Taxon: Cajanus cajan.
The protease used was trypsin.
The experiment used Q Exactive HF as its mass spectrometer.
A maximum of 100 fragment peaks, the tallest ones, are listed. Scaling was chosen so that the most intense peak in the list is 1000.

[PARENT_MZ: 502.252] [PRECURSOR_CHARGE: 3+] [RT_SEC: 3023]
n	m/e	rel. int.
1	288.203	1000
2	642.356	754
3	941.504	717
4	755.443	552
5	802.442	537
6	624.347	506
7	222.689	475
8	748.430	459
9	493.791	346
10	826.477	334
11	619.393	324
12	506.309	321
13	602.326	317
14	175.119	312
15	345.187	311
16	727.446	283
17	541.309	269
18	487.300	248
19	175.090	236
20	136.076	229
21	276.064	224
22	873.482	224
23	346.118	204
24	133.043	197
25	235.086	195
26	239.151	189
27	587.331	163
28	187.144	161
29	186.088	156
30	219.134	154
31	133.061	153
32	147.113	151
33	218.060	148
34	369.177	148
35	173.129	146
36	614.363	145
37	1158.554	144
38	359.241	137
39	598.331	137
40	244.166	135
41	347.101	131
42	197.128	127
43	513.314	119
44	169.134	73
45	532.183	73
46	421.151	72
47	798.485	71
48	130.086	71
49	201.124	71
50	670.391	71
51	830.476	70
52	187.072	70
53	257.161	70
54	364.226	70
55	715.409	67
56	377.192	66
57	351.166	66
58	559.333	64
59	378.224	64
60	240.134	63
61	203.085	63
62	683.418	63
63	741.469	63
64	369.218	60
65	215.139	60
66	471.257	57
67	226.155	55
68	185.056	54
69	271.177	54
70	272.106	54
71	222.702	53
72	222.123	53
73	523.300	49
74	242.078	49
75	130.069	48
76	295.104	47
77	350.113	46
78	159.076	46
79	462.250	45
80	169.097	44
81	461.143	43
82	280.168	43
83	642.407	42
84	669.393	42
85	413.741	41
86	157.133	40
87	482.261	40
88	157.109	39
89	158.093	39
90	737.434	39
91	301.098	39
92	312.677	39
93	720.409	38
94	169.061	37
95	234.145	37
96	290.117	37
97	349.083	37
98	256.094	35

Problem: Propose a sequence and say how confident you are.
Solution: TSRPVTIADC(cam)GQLS
Probability: 99%

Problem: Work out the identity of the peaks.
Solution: {"133.043": "imm. C(cam)", "201.124": "y(2)-18", "219.134": "y(2)", "312.677": "b(6)-18(2+)", "345.187": "b(3)", "346.118": "internal C(cam)GQ", "347.101": "internal ADC(cam)", "369.218": "b(7)-18(2+)", "378.224": "b(7)(2+)", "413.741": "b(8)(2+)", "461.143": "internal DC(cam)GQ", "462.250": "b(9)-18(2+)", "471.257": "b(9)(2+)", "513.314": "a(5)", "523.300": "b(5)-18", "541.309": "b(5)", "614.363": "a(6)", "624.347": "b(6)-18", "642.356": "b(6)", "727.446": "a(7)", "737.434": "b(7)-18", "755.443": "b(7)", "798.485": "a(8)", "826.477": "b(8)", "941.504": "b(9)", "1158.554": "b(11)"}
Looks chimeric with: MASIDAQLR [z=2] - y(1) 175.119, b(2) 203.085, y(2) 288.203, b(3) 290.117, y(4) 487.300, y(5) 602.326, y(6) 715.409, y(7) 802.442, y(8) 873.482